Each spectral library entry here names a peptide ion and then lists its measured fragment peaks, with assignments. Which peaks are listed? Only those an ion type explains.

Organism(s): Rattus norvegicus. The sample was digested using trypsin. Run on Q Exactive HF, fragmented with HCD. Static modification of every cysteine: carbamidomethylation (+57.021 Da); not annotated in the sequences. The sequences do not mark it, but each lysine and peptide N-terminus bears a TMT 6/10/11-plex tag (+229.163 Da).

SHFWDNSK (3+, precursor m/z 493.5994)
	110.072(62) imm. H
	120.081(100) imm. F
	159.092(15) imm. W
	230.171(47) cleaved tag
	376.276(43) y1
	454.263(20) b2
	463.311(9) y2
	577.353(11) y3
	601.338(11) b3
	692.381(12) y4
Assignment confidence: 99%

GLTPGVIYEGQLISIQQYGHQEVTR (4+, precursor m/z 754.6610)
	101.071(52) imm. Q
	102.056(23) imm. E
	110.072(69) imm. H
	136.076(100) imm. Y
	175.119(26) y1
	230.170(41) cleaved tag
	299.171(24) int(GQL)
	375.237(23) y3
	473.329(28) a3
	501.325(45) b3
	655.400(84) b5
	723.365(33) y12^2
	779.895(30) y13^2
	826.423(38) y7
	836.443(22) y14^2
	867.553(94) b7
	989.473(39) y8
	1117.543(24) y9
	1245.605(33) y10
	1445.715(49) y12
Assignment confidence: 98%

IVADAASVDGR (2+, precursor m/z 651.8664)
	112.088(7) imm. R-NH3
	158.092(8) y1-NH3
	175.119(37) y1
	230.171(100) cleaved tag
	232.140(49) y2
	315.262(18) a1
	343.256(28) b1
	442.321(7) b2
	628.388(18) b4
	642.866(6) parent-H2O^2
	643.355(6) parent-NH3^2
	675.342(15) y7
	861.407(7) y9
	960.478(22) y10
	1071.583(11) b9
Assignment confidence: 98%

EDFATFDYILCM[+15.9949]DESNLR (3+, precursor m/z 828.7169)
	120.081(42) imm. F
	133.043(6) imm. C(cam)
	136.076(100) imm. Y
	175.119(24) y1
	217.081(6) int(ES)
	230.170(20) cleaved tag
	245.078(7) int(DE)
	263.104(16) int(DF)
	274.121(6) int(LC)
	288.203(8) y2
	364.151(15) int(TFD)
	402.247(5) y3
	474.238(11) b2
	489.282(15) y4
	520.711(12) y8^2
	577.251(5) y9^2
	618.321(16) y5
	621.310(10) b3
	692.346(35) b4
	733.348(21) y6
	775.381(14) b5-H2O
	793.394(31) b5
	816.384(9) y7-CH4SO
	880.380(16) y7
	940.463(7) b6
	976.415(34) y8-CH4SO
	1040.415(29) y8
	1055.491(91) b7
	1089.501(34) y9-CH4SO
	1153.499(25) y9
	1202.589(8) y10-CH4SO
	1218.554(39) b8
	1331.635(11) b9
Assignment confidence: 99%

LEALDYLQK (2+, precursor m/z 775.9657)
	102.056(10) imm. E
	136.076(69) imm. Y
	230.171(100) cleaved tag
	315.258(10) a1
	343.255(24) b1
	376.276(65) y1
	472.302(10) b2
	504.337(11) y2
	771.447(16) b5
	780.484(10) y4
Assignment confidence: 95%